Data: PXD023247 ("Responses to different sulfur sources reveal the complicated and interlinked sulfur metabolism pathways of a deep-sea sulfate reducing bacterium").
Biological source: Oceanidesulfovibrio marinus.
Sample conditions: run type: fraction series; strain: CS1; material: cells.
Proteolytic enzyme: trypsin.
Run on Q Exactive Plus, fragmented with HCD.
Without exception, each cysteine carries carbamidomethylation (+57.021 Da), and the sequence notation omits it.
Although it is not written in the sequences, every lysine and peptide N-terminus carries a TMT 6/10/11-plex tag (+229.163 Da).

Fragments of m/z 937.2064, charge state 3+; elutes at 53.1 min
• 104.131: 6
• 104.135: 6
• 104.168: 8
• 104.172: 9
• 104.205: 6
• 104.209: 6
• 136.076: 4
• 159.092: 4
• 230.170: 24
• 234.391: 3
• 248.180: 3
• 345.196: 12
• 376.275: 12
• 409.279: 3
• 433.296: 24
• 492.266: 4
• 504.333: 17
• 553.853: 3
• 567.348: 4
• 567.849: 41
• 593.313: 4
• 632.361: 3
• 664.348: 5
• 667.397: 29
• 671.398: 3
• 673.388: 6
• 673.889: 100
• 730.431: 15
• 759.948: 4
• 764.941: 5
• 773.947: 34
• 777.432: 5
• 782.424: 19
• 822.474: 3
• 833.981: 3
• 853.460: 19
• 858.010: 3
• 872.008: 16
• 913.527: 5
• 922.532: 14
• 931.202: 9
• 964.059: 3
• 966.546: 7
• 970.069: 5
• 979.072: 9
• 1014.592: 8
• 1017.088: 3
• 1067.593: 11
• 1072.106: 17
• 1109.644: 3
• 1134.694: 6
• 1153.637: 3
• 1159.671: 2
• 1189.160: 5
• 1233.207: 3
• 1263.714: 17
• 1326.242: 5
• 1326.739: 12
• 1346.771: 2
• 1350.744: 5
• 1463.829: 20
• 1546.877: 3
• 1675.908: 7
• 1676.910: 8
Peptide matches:
* DFTALKPDLSPVTLADYAGK, very high, 99%
Modifications: only the fixed ones
Calculated monoisotopic mass: 2808.5882 Da
Explained intensity: 85%
Bond coverage: 18 of 19
Residues the ladder does not order: P7-D8
Fragment annotation:
b8++ 673.889
b6++ 567.849
b10++ 773.947
y4 667.397
y2 433.296
tag ion 230.170
y12 1463.829
y6 853.460
y5 782.424
y3 504.333
y10 1263.714
b16++ 1072.106
b12++ 872.008
b9++ 730.431
b13++ 922.532
b1 345.196
y1 376.275
y8 1067.593
b14++ 979.072
p-H2O+++ 931.202
y14 isotope 1676.910
b15++ 1014.592
y7 966.546
y14 1675.908
b6 1134.694
b5 777.432
b14-H2O++ 970.069
b10-H2O++ 764.941
b13-H2O++ 913.527
y11 1350.744
b4 664.348
b18++ 1189.160
b2 492.266
b3 593.313
imm. Y 136.076
y19++ 1233.207
y15++ 1017.088
b17++ 1153.637
y10++ 632.361
b10 1546.877
b11++ 822.474
y18++ 1159.671
b8 1346.771